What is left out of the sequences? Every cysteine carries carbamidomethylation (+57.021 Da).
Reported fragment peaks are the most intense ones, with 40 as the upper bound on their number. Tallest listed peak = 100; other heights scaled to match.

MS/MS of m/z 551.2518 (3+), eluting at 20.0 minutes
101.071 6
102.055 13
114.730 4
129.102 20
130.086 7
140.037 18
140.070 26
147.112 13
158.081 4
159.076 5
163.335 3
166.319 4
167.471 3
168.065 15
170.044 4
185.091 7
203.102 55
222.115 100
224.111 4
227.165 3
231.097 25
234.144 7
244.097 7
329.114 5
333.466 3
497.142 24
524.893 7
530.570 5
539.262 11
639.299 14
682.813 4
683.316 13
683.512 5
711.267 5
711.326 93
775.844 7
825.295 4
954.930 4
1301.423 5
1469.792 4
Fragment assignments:
ion	m/z
y1	147.11
y2	234.14
y9^2	539.26
y11^2	639.30
y12^2	682.81
y13^2	711.33
y14^2	775.84
b2	231.10
y1-H2O	129.10
y1-NH3	130.09
a2	203.10
internal SA	159.08
E immonium	102.06
Match: TEGSAENVRDEETSK (high)
Formula: C64H106N20O31; Calculated monoisotopic mass: 1650.7333 Da; Explained intensity: 49%; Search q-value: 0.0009

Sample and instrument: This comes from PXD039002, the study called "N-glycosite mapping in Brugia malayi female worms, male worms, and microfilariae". The sample material stems from Brugia malayi. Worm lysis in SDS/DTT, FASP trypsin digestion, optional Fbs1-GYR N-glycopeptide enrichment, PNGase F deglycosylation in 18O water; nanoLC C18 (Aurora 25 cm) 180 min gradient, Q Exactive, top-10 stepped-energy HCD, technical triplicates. Sample conditions: material: whole worms; time: adult female; treatment: PNGase F deglycosylation in 18O water; extract: total tryptic peptides (no enrichment). Enzyme used for proteolysis: trypsin. Data were collected with HCD fragmentation on Q Exactive.